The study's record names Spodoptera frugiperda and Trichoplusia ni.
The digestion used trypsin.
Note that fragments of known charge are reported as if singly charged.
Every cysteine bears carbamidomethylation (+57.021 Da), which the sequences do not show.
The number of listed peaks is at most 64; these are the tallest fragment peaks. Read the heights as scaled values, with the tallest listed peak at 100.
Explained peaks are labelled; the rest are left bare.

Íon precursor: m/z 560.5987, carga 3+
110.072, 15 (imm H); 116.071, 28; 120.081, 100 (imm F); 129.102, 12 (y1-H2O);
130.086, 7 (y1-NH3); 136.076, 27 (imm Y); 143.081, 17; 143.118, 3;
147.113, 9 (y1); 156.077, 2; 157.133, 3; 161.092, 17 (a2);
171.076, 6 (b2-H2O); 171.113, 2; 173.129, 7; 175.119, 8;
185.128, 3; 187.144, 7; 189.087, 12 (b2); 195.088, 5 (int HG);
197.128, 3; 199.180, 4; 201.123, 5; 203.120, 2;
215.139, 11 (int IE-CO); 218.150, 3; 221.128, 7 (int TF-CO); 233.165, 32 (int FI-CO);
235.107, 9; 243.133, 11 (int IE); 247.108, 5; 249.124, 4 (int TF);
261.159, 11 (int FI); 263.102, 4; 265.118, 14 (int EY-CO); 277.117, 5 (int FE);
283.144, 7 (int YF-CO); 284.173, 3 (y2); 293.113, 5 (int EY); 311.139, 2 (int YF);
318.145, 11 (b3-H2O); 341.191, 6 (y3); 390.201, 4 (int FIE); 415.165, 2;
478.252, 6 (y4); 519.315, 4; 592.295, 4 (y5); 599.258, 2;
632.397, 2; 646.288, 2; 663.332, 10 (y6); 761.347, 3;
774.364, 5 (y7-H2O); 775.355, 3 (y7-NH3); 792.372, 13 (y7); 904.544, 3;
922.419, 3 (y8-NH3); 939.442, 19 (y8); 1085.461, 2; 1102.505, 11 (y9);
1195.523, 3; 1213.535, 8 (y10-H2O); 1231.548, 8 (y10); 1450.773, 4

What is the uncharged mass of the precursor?
By the relation M = (m/z − 1.00728) × 3, M is 1678.774 Da.

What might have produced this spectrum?
  STFIEYFEANHGHK 0.99

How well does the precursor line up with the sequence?
Taking 560.5986 as the calculated m/z, the error equals +0.2 ppm.

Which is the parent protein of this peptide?
Alanine--tRNA ligase (LOC118263761, A0A9R0EGM3, Spodoptera frugiperda), residues 35 to 48 (not unique: other genes encoding it, 2).

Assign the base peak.
m/z 120.081 corresponds to imm F, i.e. the immonium ion of phenylalanine.